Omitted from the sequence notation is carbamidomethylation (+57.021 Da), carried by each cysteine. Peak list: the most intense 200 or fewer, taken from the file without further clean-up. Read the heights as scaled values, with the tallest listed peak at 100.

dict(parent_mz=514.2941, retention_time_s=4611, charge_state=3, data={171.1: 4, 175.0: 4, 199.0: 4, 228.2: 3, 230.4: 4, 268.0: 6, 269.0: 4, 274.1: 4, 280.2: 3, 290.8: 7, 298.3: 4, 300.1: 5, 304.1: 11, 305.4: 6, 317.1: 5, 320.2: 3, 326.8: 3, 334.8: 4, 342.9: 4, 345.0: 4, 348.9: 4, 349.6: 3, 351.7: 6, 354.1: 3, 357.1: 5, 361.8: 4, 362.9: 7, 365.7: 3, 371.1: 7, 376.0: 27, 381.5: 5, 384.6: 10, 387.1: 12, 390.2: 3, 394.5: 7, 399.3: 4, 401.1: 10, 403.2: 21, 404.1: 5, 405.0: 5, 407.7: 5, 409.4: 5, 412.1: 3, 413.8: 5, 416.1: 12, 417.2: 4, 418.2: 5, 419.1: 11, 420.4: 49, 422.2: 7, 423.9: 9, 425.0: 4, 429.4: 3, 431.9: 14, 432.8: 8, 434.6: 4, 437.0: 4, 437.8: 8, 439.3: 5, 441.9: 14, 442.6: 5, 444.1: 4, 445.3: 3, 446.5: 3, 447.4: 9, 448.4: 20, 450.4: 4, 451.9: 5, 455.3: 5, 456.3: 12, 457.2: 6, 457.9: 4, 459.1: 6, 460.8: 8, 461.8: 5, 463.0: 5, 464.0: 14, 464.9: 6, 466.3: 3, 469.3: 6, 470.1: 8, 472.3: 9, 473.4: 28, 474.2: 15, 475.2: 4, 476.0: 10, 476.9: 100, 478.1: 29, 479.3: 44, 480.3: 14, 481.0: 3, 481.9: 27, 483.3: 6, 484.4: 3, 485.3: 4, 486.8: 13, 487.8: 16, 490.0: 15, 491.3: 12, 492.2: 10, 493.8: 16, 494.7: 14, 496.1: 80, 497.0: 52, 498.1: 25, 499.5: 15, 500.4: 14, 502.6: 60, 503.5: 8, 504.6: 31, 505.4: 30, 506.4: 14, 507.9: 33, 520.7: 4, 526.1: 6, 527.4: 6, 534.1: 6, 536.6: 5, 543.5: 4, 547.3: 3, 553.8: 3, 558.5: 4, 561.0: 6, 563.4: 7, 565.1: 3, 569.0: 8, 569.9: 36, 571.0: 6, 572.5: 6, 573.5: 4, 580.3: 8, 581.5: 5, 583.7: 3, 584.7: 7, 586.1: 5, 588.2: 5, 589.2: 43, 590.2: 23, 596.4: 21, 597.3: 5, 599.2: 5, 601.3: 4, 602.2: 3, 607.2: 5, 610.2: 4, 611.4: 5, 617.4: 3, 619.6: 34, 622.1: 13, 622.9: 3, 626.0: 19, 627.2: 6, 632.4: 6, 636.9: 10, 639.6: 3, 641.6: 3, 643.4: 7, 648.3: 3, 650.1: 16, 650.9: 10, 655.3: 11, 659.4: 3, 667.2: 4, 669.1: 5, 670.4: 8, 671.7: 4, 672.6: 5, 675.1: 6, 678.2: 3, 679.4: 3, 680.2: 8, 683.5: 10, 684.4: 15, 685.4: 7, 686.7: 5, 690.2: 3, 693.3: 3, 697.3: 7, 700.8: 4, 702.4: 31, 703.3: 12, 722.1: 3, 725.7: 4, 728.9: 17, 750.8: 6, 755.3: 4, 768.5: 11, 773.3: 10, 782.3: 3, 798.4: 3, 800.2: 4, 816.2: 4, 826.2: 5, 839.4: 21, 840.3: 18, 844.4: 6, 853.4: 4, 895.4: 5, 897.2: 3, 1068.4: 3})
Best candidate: LQLAGLTAAIDAVER
Assignment confidence: very high, 99%
Modifications: none | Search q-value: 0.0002 | Measured neutral mass: 1539.860 Da | Residues whose order the peaks leave open: L1-G5, T7-A8, D11-A12, E14-R15
Peak assignments:
y(2)	304.1
y(3)	403.2
y(5)	589.2
y(6)	702.4
y(7) 2+	387.1
y(9) 2+	473.4
b(5)	483.3
b(6)	596.4
b(8)	768.5
b(9) 2+	420.4
b(10) 2+	476.9
b(12) 2+	569.9
b(13) 2+	619.6
y(3) isotope	404.1
b(6) isotope	597.3
y(6) isotope	703.3

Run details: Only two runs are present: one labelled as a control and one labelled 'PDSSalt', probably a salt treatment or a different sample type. The peptides come from proteins digested with trypsin. Precursors were fragmented using CID. Fragment m/z values are accurate only to about 0.5.